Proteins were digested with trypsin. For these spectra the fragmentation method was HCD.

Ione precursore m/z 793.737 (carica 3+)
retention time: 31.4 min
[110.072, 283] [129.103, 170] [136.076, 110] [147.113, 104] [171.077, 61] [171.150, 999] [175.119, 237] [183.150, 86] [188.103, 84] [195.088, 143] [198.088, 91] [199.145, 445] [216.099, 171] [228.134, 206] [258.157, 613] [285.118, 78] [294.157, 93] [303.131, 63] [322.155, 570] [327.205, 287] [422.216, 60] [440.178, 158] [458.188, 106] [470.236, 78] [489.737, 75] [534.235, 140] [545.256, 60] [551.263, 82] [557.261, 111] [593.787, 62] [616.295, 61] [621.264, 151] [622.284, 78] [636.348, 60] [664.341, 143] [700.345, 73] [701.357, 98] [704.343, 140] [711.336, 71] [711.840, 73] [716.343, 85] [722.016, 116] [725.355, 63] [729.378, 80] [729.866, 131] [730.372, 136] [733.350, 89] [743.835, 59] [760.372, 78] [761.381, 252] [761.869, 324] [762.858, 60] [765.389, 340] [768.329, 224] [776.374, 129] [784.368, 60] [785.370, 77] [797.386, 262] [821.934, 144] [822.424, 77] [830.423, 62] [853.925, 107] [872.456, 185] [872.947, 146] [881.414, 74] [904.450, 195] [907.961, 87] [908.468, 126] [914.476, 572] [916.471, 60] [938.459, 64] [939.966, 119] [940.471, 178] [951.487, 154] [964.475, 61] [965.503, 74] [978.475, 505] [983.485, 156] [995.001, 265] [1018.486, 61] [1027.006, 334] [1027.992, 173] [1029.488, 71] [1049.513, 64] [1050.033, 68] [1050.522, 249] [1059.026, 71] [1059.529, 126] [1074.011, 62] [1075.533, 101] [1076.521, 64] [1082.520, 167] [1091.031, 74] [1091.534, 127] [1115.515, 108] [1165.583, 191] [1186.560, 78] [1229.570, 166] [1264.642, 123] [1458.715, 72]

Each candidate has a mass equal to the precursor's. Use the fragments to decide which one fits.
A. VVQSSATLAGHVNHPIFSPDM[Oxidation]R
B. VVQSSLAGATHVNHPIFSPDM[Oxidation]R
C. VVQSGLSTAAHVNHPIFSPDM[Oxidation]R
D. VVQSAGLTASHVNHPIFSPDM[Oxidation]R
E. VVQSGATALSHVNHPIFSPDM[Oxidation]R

It's A: VVQSSATLAGHVNHPIFSPDM[Oxidation]R. The b and y ion matches total 23 for A, 19 for B, 18 for C, 18 for D and 18 for E.

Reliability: 0.99
Fragment ions:
imm(H)	110.072
a2+	171.150
y1+	175.119
int QS-CO	188.103
int GH	195.088
int QS-H2O	198.088
b2+	199.145
int QS	216.099
y2-CH4SO+	258.157
int QSS-H2O	285.118
int GHV	294.157
int QSS	303.131
y2+	322.155
b3+	327.205
y4-CH4SO+	470.236
y8++	489.737
y4+	534.235
y5+	621.264
b14++	701.357
y13-CH4SO++	729.866
y13-CH4SO++ isotope	730.372
y12++	733.350
y13++	761.869
y14-CH4SO++	765.389
y6+	768.329
y14++	797.386
y15++	853.925
y16-CH4SO++	872.456
y7+	881.414
y16++	904.450
b18-H2O++	914.476
y17++	939.966
y17++ isotope	940.471
y18-CH4SO++	951.487
y8+	978.475
y18++	983.485
y19-CH4SO++	995.001
y19-NH3++	1018.486
y19++	1027.006
y20-CH4SO++	1059.026
y20-CH4SO++ isotope	1059.529
y20-NH3++	1082.520
y20++	1091.031
y20++ isotope	1091.534
y9+	1115.515
y10-CH4SO+	1165.583
y10+	1229.570
b13+	1264.642
y13-CH4SO+	1458.715
Further peaks fit a co-eluting peptide: VGADDVDKIDM[Oxidation]AYR [z=2] - b3+ 228.134, b5+ 458.188, b6+ 557.261, y6+ 784.368